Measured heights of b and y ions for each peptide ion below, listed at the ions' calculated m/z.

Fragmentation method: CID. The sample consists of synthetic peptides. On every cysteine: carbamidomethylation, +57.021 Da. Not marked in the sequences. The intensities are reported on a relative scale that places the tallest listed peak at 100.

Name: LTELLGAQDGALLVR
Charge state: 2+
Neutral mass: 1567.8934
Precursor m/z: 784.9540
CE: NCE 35
274.187 | 6 [y2] / 344.182 | 6 [b3] / 372.224 | 1 [y7 2+] / 387.271 | 16 [y3] / 436.253 | 1 [y8 2+] / 457.266 | 15 [b4] / 500.283 | 17 [y10 2+] / 500.355 | 17 [y4] /
556.825 | 2 [y11 2+] / 570.350 | 19 [b5] / 571.393 | 8 [y5] / 613.367 | 2 [y12 2+] / 627.371 | 6 [b6] / 628.414 | 17 [y6] / 677.888 | 9 [y13 2+] / 698.408 | 13 [b7] /
728.412 | 1 [y14 2+] / 743.441 | 21 [y7] / 826.467 | 8 [b8] / 871.500 | 32 [y8] / 941.494 | 10 [b9] / 942.537 | 23 [y9] / 998.515 | 2 [b10] / 999.558 | 100 [y10] /
1069.552 | 9 [b11] / 1112.642 | 22 [y11] / 1182.636 | 11 [b12] / 1225.726 | 5 [y12] / 1295.721 | 8 [b13] / 1354.769 | 1 [y13] / 1394.789 | 9 [b14] / 1455.817 | 1 [y14]

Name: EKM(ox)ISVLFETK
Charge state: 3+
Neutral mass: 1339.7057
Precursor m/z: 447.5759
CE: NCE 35
147.113 | 1 [y1] / 189.105 | 1 [y3 2+] / 203.094 | 1 [b3 2+] / 248.160 | 7 [y2] / 258.145 | 1 [b2] / 262.639 | 10 [y4 2+] / 303.152 | 6 [b5 2+] / 319.181 | 58 [y5 2+] /
352.686 | 7 [b6 2+] / 368.716 | 12 [y6 2+] / 377.203 | 12 [y3] / 405.180 | 1 [b3] / 409.228 | 21 [b7 2+] / 412.232 | 4 [y7 2+] / 468.774 | 1 [y8 2+] / 482.762 | 2 [b8 2+] /
518.264 | 1 [b4] / 524.271 | 100 [y4] / 542.291 | 3 [y9 2+] / 547.284 | 7 [b9 2+] / 597.807 | 4 [b10 2+] / 605.296 | 3 [b5] / 606.339 | 6 [y10 2+] / 637.356 | 58 [y5] /
704.365 | 8 [b6] / 736.424 | 15 [y6] / 817.449 | 1 [b7] / 823.456 | 1 [y7] / 964.517 | 1 [b8] / 1083.575 | 1 [y9]

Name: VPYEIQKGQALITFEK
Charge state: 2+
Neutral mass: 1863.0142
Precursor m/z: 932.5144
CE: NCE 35
276.155 | 2 [y2] / 360.192 | 3 [b3] / 423.224 | 10 [y3] / 458.250 | 1 [b8 2+] / 475.271 | 4 [y8 2+] / 489.234 | 19 [b4] / 522.280 | 1 [b9 2+] / 524.271 | 39 [y4] /
567.830 | 3 [y10 2+] / 602.318 | 17 [b5] / 614.340 | 2 [b11 2+] / 637.356 | 20 [y5] / 670.882 | 1 [b12 2+] / 688.401 | 8 [y12 2+] / 721.406 | 4 [b13 2+] / 730.377 | 28 [b6] /
750.440 | 14 [y6] / 752.922 | 22 [y13 2+] / 794.940 | 2 [b14 2+] / 821.477 | 20 [y7] / 834.454 | 28 [y14 2+] / 858.472 | 34 [b7] / 859.462 | 21 [b15 2+] / 882.980 | 76 [y15 2+] /
915.493 | 12 [b8] / 949.535 | 7 [y8] / 1006.557 | 100 [y9] / 1043.552 | 11 [b9] / 1114.589 | 11 [b10] / 1134.652 | 48 [y10] / 1227.673 | 21 [b11] / 1262.710 | 34 [y11] /
1340.757 | 46 [b12] / 1375.794 | 24 [y12] / 1441.805 | 11 [b13] / 1504.837 | 9 [y13] / 1588.873 | 7 [b14] / 1667.900 | 7 [y14] / 1717.916 | 4 [b15] / 1764.953 | 1 [y15]